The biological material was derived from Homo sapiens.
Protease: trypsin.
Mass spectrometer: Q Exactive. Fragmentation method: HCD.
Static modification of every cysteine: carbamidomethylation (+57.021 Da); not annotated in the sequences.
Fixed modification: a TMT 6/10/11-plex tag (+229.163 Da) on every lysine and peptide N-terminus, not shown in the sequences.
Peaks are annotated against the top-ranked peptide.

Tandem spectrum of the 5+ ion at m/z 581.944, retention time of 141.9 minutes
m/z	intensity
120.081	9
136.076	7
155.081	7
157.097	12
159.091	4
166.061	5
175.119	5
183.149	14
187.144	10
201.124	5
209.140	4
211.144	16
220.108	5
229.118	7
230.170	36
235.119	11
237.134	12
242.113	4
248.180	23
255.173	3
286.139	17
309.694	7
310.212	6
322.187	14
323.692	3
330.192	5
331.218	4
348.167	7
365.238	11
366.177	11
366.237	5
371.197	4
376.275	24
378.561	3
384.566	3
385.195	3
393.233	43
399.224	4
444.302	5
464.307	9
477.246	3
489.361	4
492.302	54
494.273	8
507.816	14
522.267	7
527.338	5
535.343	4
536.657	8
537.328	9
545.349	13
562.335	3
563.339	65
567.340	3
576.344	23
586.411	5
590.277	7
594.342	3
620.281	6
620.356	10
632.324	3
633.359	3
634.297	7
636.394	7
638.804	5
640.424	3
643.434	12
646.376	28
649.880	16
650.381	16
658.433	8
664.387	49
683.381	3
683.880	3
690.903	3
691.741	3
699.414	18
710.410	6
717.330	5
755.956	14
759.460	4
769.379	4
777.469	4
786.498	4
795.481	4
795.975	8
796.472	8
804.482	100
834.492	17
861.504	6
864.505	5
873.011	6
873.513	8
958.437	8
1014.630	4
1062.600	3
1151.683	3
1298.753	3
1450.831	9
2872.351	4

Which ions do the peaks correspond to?
376.275 → y(1)
489.361 → y(2)
586.411 → y(3)
643.434 → y(4)
1014.630 → y(7)
507.816 → y(7) 2+
1151.683 → y(8)
576.344 → y(8) 2+
384.566 → y(8) 3+
699.414 → y(10) 2+
755.956 → y(11) 2+
536.657 → y(12) 3+
873.011 → y(13) 2+
710.410 → y(17) 3+
393.233 → b(1)
492.302 → b(2)
563.339 → b(3)
664.387 → b(4)
777.469 → b(5)
834.492 → b(6)
1062.600 → b(8)
567.340 → y(8)-H2O 2+
690.903 → y(10)-NH3 2+
795.975 → y(12)-NH3 2+
864.505 → y(13)-NH3 2+
646.376 → b(4)-H2O
759.460 → b(5)-H2O
365.238 → a(1)
464.307 → a(2)
535.343 → a(3)
636.394 → a(4)
155.081 → int(GP)
157.097 → int(GV)
183.149 → int(PL-CO)
201.124 → int(VE-CO)
209.140 → int(VH-CO)
211.144 → int(PL)
229.118 → int(VE)
235.119 → int(HP)
237.134 → int(VH)
286.139 → int(GVE)
310.212 → int(PLV)
348.167 → int(EVH-H2O)
366.177 → int(EVH)
399.224 → int(LGVE)
594.342 → int(PLVFH)
120.081 → immonium F
136.076 → immonium Y
230.170 → tag ion
796.472 → y(12)-NH3 2+ 13C
873.513 → y(13) 2+ 13C

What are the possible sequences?
YVATLGVEVHPLVFHTNRGPIK
Posterior probability: 99%